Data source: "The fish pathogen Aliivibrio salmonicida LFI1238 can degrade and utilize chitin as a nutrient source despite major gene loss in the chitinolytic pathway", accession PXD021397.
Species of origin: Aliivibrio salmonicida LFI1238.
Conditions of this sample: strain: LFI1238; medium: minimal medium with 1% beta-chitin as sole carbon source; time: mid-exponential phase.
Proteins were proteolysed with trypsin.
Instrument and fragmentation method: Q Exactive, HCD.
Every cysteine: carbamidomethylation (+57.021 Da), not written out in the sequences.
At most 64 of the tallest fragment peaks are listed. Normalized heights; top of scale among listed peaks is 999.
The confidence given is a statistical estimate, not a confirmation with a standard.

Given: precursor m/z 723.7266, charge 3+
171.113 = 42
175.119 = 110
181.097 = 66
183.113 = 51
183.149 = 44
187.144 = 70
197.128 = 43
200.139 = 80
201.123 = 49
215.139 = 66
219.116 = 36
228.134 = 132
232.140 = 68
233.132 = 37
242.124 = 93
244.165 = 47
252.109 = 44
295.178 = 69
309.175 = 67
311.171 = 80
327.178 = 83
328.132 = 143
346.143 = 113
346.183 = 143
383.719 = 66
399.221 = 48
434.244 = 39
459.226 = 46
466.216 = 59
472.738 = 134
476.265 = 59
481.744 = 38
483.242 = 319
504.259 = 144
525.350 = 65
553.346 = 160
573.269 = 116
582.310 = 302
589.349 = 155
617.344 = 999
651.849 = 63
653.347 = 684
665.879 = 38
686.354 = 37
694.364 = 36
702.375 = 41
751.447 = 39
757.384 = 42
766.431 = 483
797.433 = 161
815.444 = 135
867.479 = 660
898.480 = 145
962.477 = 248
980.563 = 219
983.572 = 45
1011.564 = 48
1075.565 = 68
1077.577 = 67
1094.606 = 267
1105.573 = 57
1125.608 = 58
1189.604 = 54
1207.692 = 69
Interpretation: RSM[+15.9949]IIPTM[+15.9949]INLTIAVHNGR (99%)
Modified residues: oxidation on M3 and oxidation on M8
Formula: C92H161N29O27S2
Monoisotopic mass: 2168.1558 Da
Matched intensity: 91%
Bonds covered: 14 of 18
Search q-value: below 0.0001
Precursor neutral mass: 2168.158 Da
Stretches of unproven order: R1-I4, P6-T7
Assignments:
617.344 → b_5
653.347 → y_6
867.479 → y_8
766.431 → y_7
483.242 → y_4
582.310 → y_5
1094.606 → y_10
962.477 → b_8
980.563 → y_9
797.433 → b_7-18
553.346 → b_5-64
589.349 → a_5
898.480 → b_8-64
504.259 → b_4
346.183 → y_3
328.132 → int(PTM[+15.9949]-18)
815.444 → b_7
472.738 → b_8-18^2
228.134 → int(IN)
573.269 → int(PTM[+15.9949]IN)
346.143 → int(PTM[+15.9949])
175.119 → y_1
242.124 → y_4^2
327.178 → y_6^2
200.139 → int(IN-28)
187.144 → int(LT-28)
1207.692 → y_11
232.140 → y_2
1075.565 → b_9
309.175 → b_5^2
1077.577 → y_10-17
383.719 → y_7^2
215.139 → int(LT)
651.849 → b_11^2
466.216 → y_4-17
476.265 → a_4
1125.608 → b_10-64
1189.604 → b_10
399.221 → b_7-18^2
1011.564 → b_9-64
459.226 → int(IPTM[+15.9949])
252.109 → int(HN)
197.128 → int(LT-18)
171.113 → int(AV)
702.375 → b_12^2
434.244 → y_8^2
751.447 → b_7-64
481.744 → b_8^2
686.354 → int(PTM[+15.9949]INL)